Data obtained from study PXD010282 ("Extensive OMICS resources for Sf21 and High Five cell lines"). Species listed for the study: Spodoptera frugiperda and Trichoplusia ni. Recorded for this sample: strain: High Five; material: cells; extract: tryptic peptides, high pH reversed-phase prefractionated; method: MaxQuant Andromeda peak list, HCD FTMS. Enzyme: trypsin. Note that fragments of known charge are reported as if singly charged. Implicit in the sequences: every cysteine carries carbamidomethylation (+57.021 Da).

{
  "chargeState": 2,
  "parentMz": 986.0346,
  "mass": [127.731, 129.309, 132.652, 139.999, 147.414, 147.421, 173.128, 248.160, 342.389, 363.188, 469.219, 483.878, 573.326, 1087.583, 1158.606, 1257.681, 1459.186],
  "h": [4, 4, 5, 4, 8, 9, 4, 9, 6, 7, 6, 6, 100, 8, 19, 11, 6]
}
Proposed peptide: VSGPLM[+15.9949]LVAWQTVPLDTK
Confidence: 90%
Could also be: none
Modifications: oxidation on M6; Precursor error: -0.0 ppm; Intensity explained: 71%; Bond coverage: 6 of 17; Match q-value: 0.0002; Protein's organism: Trichoplusia ni; Precursor neutral mass: 1970.055 Da; Order taken from the database: V1-L7, W10-V13, P14-L15, T17-K18
Peak assignments:
248.160  y2+
363.188  y3+
573.326  y5+
1087.583  y9+
1158.606  y10+
1257.681  y11+